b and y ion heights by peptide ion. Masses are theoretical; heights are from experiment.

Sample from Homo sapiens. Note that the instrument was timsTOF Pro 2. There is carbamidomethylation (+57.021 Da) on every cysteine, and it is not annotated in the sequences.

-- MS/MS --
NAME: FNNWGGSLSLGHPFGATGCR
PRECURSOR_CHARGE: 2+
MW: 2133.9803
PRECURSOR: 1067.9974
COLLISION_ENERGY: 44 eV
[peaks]
376.162 43 <b3>,
392.171 14 <y3>,
621.277 35 <y6>,
865.398 100 <y8>,
1059.479 76 <y10>,
1172.563 50 <y11>,
1259.595 30 <y12>,
1270.596 73 <b12>,
1516.733 66 <y15>,
1573.754 59 <y16>,
1642.776 14 <b16>

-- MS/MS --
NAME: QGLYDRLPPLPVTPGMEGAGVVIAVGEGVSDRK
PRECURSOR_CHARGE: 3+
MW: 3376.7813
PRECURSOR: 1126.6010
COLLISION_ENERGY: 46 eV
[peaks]
733.363 18 <b6>,
846.447 34 <b7>,
847.427 32 <y8>,
1015.023 32 <y21 2+>,
1017.532 16 <y10>,
1130.616 16 <y11>,
1153.636 19 <b10>,
1266.188 55 <b25 2+>,
1266.678 100 <y26 2+>,
1385.775 19 <y14>

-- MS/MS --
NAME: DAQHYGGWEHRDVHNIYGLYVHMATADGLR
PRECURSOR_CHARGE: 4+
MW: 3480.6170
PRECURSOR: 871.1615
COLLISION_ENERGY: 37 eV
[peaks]
345.224 67 <y3>,
452.189 73 <b4>,
460.251 65 <y4>,
486.240 100 <y9 2+>,
617.306 52 <y11 2+>,
632.336 35 <y6>,
703.373 51 <y7>,
783.890 12 <y14 2+>,
840.432 15 <y15 2+>,
844.869 25 <b14 2+>,
971.473 46 <y9>,
1044.417 25 <b9>,
1337.577 58 <b11>

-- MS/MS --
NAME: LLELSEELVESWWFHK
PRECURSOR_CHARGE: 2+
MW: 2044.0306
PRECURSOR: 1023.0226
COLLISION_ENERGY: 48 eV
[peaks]
227.175 21 <b2>,
284.172 8 <y2>,
356.218 100 <b3>,
431.240 51 <y3>,
469.302 8 <b4>,
556.334 37 <b5>,
617.319 72 <y4>,
685.377 27 <b6>,
803.399 24 <y5>,
814.419 54 <b7>,
890.431 37 <y6>,
927.503 8 <b8>,
1019.473 59 <y7>,
1026.572 20 <b9>,
1118.542 67 <y8>,
1155.614 8 <b10>,
1231.626 34 <y9>,
1242.646 8 <b11>,
1360.668 30 <y10>,
1576.743 37 <y12>,
1689.827 42 <y13>

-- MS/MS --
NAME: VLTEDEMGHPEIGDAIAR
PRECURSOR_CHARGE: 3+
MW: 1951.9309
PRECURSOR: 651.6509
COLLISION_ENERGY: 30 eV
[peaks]
213.160 63 <b2>,
314.207 26 <b3>,
430.277 22 <y4>,
471.256 69 <y9 2+>,
539.786 36 <y10 2+>,
545.304 29 <y5>,
558.277 36 <b5>,
568.296 31 <y11 2+>,
602.326 39 <y6>,
633.817 46 <y12 2+>,
698.338 13 <y13 2+>,
715.410 43 <y7>,
755.851 37 <y14 2+>,
820.373 19 <y15 2+>,
870.896 100 <y16 2+>,
927.439 45 <y17 2+>,
941.505 41 <y9>,
1078.564 24 <y10>,
1135.585 9 <y11>,
1266.626 25 <y12>,
1395.669 9 <y13>,
1510.695 25 <y14>

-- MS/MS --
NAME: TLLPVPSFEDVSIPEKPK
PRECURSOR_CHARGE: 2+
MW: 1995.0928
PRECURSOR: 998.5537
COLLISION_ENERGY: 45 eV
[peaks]
328.223 20 <b3>,
372.261 31 <y3>,
425.276 27 <b4>,
524.344 28 <b5>,
598.356 100 <y5>,
621.397 13 <b6>,
708.429 12 <b7>,
711.440 6 <y6>,
798.472 11 <y7>,
855.497 16 <b8>,
897.540 6 <y8>,
1012.567 12 <y9>,
1099.567 12 <b10>,
1141.610 6 <y10>,
1285.667 5 <b12>,
1288.678 6 <y11>,
1472.763 5 <y13>,
1668.884 11 <y15>

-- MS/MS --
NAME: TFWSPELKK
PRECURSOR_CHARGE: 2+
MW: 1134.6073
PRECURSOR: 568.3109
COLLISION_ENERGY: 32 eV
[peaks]
388.292 49 <y3>,
435.203 39 <b3>,
517.334 39 <y4>,
614.387 100 <y5>,
701.419 94 <y6>,
887.499 32 <y7>